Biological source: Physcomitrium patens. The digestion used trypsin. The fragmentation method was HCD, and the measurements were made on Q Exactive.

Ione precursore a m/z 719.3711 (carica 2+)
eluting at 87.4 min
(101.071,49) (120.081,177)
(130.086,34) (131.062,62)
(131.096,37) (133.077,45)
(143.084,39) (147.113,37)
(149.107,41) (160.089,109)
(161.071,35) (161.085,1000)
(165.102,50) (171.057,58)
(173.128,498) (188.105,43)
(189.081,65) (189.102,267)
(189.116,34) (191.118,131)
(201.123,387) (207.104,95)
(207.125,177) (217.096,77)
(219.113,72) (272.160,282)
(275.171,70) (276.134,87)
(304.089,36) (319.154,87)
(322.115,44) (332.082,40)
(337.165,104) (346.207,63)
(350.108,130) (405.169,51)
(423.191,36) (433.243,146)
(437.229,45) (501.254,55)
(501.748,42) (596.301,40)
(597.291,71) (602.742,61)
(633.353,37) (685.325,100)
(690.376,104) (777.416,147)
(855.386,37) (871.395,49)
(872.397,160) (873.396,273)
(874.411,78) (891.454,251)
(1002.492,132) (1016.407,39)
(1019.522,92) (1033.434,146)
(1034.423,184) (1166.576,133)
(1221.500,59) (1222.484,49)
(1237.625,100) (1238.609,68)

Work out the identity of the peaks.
{"a2": 173.128, "b2": 201.123, "b3": 272.160, "y9": 891.454, "immonium F": 120.081, "y8": 777.416, "y4": 433.243, "y11": 1166.576, "y10-NH3": 1002.492, "y7": 690.376, "y12": 1237.625, "y10": 1019.522, "b9-H2O": 874.411, "y2": 275.171, "y3": 346.207, "y10-H2O(2+)": 501.254, "immonium Q": 101.071, "y9-H2O(2+)": 437.229, "y10-NH3(2+)": 501.748, "y1": 147.113, "y6": 633.353, "y1-NH3": 130.086}

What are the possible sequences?
SIAFQNSGSISAQK (prob. 99%)

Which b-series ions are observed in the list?
b2 and b3.